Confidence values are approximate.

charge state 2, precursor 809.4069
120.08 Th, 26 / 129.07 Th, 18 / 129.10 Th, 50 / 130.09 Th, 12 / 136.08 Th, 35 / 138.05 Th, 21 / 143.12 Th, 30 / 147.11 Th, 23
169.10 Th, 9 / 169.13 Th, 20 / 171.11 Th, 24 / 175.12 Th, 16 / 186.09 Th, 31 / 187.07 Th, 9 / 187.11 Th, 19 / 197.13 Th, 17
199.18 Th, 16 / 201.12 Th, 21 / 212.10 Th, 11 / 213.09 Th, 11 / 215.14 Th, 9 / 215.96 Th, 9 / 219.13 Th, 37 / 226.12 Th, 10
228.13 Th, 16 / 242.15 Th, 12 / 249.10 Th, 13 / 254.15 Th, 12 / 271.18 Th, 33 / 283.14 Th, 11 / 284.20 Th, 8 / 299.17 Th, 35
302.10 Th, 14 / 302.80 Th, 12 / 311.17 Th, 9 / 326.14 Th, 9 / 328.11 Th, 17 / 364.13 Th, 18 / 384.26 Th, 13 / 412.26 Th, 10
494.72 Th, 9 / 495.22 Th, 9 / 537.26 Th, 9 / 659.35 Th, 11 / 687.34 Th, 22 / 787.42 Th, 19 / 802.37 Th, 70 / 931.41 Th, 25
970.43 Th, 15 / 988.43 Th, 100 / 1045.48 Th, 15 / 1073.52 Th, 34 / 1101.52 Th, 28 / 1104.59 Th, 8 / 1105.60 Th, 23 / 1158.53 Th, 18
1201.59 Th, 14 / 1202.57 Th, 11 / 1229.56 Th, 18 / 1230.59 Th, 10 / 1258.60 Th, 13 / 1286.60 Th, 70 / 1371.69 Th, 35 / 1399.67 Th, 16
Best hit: AGDRTSVDEGIGAGLLS
P(correct): 99%
Competing matches: none in contention
Calculated mass: 1616.8006 Da
Precursor mass error: -0.8 ppm
Explained intensity: 52%
Cleavages seen: 10 of 16
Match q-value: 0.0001
Protein match: Hydrophobin (NFIA_099820, A1DBV6)
Location: 63-79
Measured neutral mass: 1616.799 Da
Order not shown by the fragments: A1-G2, D3-V7, L16-S17
Fragment ions:
120.08 Th, 26 "none" / 129.07 Th, 18 "b2" / 129.10 Th, 50 "none" / 130.09 Th, 12 "none" / 136.08 Th, 35 "none" / 138.05 Th, 21 "none" / 143.12 Th, 30 "none" / 147.11 Th, 23 "none"
169.10 Th, 9 "none" / 169.13 Th, 20 "none" / 171.11 Th, 24 "none" / 175.12 Th, 16 "none" / 186.09 Th, 31 "int(GAG)" / 187.07 Th, 9 "none" / 187.11 Th, 19 "none" / 197.13 Th, 17 "none"
199.18 Th, 16 "none" / 201.12 Th, 21 "y2-18" / 212.10 Th, 11 "none" / 213.09 Th, 11 "none" / 215.14 Th, 9 "none" / 215.96 Th, 9 "none" / 219.13 Th, 37 "y2" / 226.12 Th, 10 "none"
228.13 Th, 16 "int(GIG)" / 242.15 Th, 12 "int(IGA)" / 249.10 Th, 13 "none" / 254.15 Th, 12 "none" / 271.18 Th, 33 "none" / 283.14 Th, 11 "none" / 284.20 Th, 8 "int(GLL)" / 299.17 Th, 35 "int(GIGA)"
302.10 Th, 14 "int(DEG)" / 302.80 Th, 12 "none" / 311.17 Th, 9 "none" / 326.14 Th, 9 "none" / 328.11 Th, 17 "none" / 364.13 Th, 18 "none" / 384.26 Th, 13 "none" / 412.26 Th, 10 "none"
494.72 Th, 9 "b10^2" / 495.22 Th, 9 "b10^2 iso1" / 537.26 Th, 9 "none" / 659.35 Th, 11 "a7" / 687.34 Th, 22 "b7" / 787.42 Th, 19 "none" / 802.37 Th, 70 "b8" / 931.41 Th, 25 "b9"
970.43 Th, 15 "b10-18" / 988.43 Th, 100 "b10" / 1045.48 Th, 15 "none" / 1073.52 Th, 34 "a11" / 1101.52 Th, 28 "b11" / 1104.59 Th, 8 "none" / 1105.60 Th, 23 "none" / 1158.53 Th, 18 "b12"
1201.59 Th, 14 "none" / 1202.57 Th, 11 "none" / 1229.56 Th, 18 "b13" / 1230.59 Th, 10 "none" / 1258.60 Th, 13 "a14" / 1286.60 Th, 70 "b14" / 1371.69 Th, 35 "a15" / 1399.67 Th, 16 "b15"

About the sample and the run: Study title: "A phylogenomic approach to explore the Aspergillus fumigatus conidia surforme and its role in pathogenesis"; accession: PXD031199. Sample details: material: conidial surface peptides (trypsin shaving); medium: potato dextrose agar. The peptides result from digestion with trypsin. The instrument in this experiment was Q Exactive HF.